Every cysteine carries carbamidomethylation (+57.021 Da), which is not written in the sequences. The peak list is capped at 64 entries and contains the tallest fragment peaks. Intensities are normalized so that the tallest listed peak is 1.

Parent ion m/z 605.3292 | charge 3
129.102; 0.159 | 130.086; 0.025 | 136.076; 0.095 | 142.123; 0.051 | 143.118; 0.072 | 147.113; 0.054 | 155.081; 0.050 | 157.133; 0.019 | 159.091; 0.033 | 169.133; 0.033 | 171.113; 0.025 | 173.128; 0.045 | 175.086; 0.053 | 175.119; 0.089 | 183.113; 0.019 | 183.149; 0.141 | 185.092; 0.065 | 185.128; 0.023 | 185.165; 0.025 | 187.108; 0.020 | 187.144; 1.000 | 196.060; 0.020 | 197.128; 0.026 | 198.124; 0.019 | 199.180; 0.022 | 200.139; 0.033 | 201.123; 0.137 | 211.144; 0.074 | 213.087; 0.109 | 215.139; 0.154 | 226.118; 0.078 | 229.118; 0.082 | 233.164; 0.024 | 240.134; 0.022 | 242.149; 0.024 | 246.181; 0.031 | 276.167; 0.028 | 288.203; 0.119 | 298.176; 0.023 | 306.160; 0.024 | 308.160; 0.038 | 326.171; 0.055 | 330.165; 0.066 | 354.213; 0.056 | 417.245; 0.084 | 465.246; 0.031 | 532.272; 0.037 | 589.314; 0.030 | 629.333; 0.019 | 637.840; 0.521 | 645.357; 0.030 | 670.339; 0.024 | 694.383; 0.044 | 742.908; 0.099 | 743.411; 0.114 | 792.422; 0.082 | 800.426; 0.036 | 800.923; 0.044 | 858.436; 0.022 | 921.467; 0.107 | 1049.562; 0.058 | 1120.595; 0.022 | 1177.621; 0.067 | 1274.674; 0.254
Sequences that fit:
#1 TIDPLPGAKEFLDELR	secure
Chemical formula: C82H132N20O26 | Theoretical neutral mass: 1812.9622 Da | Bond coverage: 13 of 15 | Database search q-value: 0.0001 | Protein: phosphoserine phosphatase (thrH, C7GD59) | Species: Roseburia intestinalis | Order not fixed by the main ion series: T1-I2, P4-L5
Fragment ions:
  155.081 int. PG
  175.119 y1
  183.149 int. PL-CO
  185.092 int. DP-CO
  187.144 a2
  197.128 b2-H2O
  200.139 int. AK
  201.123 int. ID-CO
  211.144 int. PL
  213.087 int. DP
  215.139 b2
  226.118 int. PGA
  229.118 int. ID
  288.203 y2
  326.171 int. IDP
  330.165 b3
  354.213 int. PGAK
  417.245 y3
  532.272 y4
  589.314 y10^2+
  629.333 y11-NH3^2+
  637.840 y11^2+
  645.357 y5
  694.383 b7
  742.908 y13^2+
  743.411 y13^2+ M+1
  792.422 y6
  800.426 y14^2+
  800.923 y14^2+ M+1
  921.467 y7
  1049.562 y8
  1120.595 y9
  1177.621 y10
  1274.674 y11

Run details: Species sampled: Roseburia intestinalis L1-82. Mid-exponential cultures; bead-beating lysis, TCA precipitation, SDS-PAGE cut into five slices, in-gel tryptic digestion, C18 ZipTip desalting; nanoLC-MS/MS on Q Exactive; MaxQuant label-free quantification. Conditions of this sample: strain: L1-82; genome: PRJNA30005; medium: YCFA with 0.5% glucose; time: mid-exponential phase. Proteins were cut into peptides with trypsin. Fragment spectra were generated by HCD and measured on Q Exactive.